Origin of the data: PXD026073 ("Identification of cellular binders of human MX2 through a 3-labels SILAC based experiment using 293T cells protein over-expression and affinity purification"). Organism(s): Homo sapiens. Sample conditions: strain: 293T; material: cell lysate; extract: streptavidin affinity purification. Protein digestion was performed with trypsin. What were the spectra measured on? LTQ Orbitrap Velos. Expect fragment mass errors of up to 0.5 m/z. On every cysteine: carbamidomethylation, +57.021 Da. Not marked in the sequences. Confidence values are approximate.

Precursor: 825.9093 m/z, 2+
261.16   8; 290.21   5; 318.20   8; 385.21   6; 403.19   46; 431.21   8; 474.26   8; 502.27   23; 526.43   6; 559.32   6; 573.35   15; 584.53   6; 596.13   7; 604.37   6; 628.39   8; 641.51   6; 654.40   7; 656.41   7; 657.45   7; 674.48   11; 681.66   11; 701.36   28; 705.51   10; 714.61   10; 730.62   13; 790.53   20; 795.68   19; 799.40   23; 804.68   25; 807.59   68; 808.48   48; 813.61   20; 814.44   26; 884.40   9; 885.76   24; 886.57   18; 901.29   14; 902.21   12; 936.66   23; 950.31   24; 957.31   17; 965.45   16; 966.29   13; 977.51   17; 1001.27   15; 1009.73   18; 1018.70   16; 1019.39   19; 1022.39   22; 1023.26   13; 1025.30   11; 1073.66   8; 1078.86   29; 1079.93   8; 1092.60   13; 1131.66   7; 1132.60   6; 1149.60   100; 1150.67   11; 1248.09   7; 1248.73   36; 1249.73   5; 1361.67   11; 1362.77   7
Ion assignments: 290.21: y2, 573.35: y5, 701.36: y6, 814.44: y7, 977.51: y8, 1092.60: y9, 1149.60: y10, 1248.73: y11, 559.32: b5, 950.31: b8, 1361.67: b12, 656.41: b6-H2O, 657.45: b6-NH3, 261.16: a2, 474.26: a4, 403.19: y3 or b3, 502.27: b4 or y4, 1150.67: y10 iso1, 1249.73: y11 iso1
Assignment: [+26.0157]-DFNVGDYIQAVLDR
Confidence in the match: 0.80
Precursor neutral mass: 1649.804 Da